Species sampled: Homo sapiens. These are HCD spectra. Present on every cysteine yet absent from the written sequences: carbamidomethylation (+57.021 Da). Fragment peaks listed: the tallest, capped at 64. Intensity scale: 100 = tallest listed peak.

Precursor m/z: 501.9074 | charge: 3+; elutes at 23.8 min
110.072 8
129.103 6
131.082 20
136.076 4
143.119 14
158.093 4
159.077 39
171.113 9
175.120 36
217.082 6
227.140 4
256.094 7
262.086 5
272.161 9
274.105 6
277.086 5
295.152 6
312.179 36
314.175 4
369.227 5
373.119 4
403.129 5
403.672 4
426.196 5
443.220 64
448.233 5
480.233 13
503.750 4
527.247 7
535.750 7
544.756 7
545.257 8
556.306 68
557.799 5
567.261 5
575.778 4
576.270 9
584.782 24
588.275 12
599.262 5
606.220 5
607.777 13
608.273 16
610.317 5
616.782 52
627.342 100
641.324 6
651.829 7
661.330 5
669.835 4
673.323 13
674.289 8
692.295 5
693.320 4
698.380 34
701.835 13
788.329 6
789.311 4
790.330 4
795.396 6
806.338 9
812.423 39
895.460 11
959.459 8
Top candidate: TGLGSEM[Oxidation]NAALMHR [99%]
PTMs: oxidation on M7
Molecular formula: C60H102N20O21S2
Error: +2.2 ppm
Intensity explained: 90%
Bonds covered: 13 of 13
Protein: GRB2-related adapter protein 2 (GRAP2, O75791)
Protein positions: 246-259
Protein's organism: Homo sapiens
Precursor neutral mass: 1502.700 Da
Order not fixed by the main ion series: none
Peak annotations: 110.07 imm. H; 131.08 a2; 143.12 GL-CO internal; 158.09 y1-NH3; 159.08 b2; 171.11 GL internal; 175.12 y1; 217.08 SE internal; 256.09 GSE-H2O internal; 262.09 M[Oxidation]N internal; 272.16 b3; 274.11 GSE internal; 277.09 EM[Oxidation] internal; 295.15 y2-NH3; 312.18 y2; 314.18 y5++; 426.20 y3-NH3; 443.22 y3; 448.23 y8-CH4SO++; 480.23 y8++; 527.25 b6-H2O; 535.75 y9-H2O++; 544.76 y9++; 545.26 b6; 556.31 y4; 584.78 y11-CH4SO++; 588.28 y10++; 607.78 y11-H2O++; 608.27 y11-NH3++; 610.32 y5-NH3; 616.78 y11++; 627.34 y5; 641.32 y12-CH4SO++; 669.84 y13-CH4SO++; 673.32 y12++; 674.29 b7-H2O; 692.30 b7; 693.32 y13-NH3++; 698.38 y6; 701.84 y13++; 788.33 b8-H2O; 789.31 b8-NH3; 795.40 y7-NH3; 806.34 b8; 812.42 y7; 895.46 y8-CH4SO; 959.46 y8